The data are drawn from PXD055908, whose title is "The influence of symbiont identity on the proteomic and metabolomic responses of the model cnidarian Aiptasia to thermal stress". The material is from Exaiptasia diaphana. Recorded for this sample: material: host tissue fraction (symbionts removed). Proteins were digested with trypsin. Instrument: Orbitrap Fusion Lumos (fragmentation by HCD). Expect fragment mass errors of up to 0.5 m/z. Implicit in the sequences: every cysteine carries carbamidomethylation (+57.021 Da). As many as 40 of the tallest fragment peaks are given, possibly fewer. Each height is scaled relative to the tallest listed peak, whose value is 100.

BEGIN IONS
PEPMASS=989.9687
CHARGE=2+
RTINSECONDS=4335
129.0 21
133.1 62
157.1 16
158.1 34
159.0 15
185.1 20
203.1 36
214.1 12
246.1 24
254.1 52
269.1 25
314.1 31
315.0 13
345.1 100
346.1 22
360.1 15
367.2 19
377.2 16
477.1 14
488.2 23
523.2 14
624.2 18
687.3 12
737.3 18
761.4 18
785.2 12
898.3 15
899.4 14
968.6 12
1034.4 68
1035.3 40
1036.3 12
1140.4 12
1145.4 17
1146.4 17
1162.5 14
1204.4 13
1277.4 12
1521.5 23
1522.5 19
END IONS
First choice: ALCIPFDQPAEITSECK - very high, 99%
Mods: only the fixed ones
Formula: C85H135N21O29S2
Theoretical neutral mass: 1977.9176 Da
Precursor mass error: +2.7 ppm
Organism: Exaiptasia diaphana
Observed mass: 1977.923 Da
Peak assignments:
523.2	y4+
624.2	y5+ +T
737.3	y6+ +I
1034.4	y9+ +PAE
1162.5	y10+ +Q
1277.4	y11+ +D
1521.5	y13+ +PF
761.4	y13++
185.1	b2+ +AL
345.1	b3+ +C
129.0	y1-H2O+
1145.4	y10-NH3+
157.1	a2+
1035.3	y9+ isotope
1522.5	y13+ isotope